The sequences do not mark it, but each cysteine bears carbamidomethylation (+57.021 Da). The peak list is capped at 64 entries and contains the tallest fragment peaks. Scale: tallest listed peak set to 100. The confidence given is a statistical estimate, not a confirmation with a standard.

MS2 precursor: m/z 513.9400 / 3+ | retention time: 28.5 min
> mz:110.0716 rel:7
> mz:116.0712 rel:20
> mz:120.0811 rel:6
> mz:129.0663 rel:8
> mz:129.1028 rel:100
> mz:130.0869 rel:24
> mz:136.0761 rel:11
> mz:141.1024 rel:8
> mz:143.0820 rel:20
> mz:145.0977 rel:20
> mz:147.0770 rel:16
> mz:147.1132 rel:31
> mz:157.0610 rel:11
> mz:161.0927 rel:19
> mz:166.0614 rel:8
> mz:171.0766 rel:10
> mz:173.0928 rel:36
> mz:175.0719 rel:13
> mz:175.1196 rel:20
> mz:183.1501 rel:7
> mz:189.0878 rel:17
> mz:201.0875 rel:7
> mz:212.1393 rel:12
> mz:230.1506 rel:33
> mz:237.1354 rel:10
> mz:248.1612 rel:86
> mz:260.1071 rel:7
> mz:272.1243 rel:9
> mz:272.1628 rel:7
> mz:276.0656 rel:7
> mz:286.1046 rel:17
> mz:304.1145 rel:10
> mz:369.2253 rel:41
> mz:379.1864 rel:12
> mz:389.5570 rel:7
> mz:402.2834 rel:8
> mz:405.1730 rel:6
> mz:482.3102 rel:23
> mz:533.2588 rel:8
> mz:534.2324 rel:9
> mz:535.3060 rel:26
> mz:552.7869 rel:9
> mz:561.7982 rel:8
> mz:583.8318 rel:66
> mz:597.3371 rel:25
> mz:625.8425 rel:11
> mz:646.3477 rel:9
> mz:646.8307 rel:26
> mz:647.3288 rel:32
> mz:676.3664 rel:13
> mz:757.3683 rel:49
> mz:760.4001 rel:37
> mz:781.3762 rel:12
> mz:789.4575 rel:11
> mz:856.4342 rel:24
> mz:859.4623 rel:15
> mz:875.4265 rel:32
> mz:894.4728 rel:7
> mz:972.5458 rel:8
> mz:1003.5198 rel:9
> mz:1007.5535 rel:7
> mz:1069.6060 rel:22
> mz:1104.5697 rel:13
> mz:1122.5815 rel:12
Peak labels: {"116.07": "y2-NH3^2", "120.08": "imm(F)", "129.10": "y1-H2O", "130.09": "y1-NH3", "147.11": "y1", "161.09": "a2", "171.08": "b2-H2O", "173.09": "y3-H2O^2", "189.09": "b2", "230.15": "y2-H2O", "248.16": "y2", "272.12": "b3-H2O", "533.26": "b5", "534.23": "int(FRDD)", "552.79": "y9-H2O^2", "561.80": "y9^2", "625.84": "y10^2", "646.35": "b6", "646.83": "b11^2", "647.33": "b11^2 13C", "676.37": "y11^2", "894.47": "y7", "1007.55": "y8", "1104.57": "y9-H2O", "1122.58": "y9"}
Potential peptides: {"STTKDLLFRDDTK": 0.99}
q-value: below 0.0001; Protein match: Serotransferrin (Tf, Q921I1); Order not fixed by the main ion series: S1-T2, L7-D11

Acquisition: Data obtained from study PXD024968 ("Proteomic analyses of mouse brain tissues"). Taxon: Mus musculus. Digested with trypsin. Tandem mass spectra were obtained on Q Exactive HF by means of HCD fragmentation.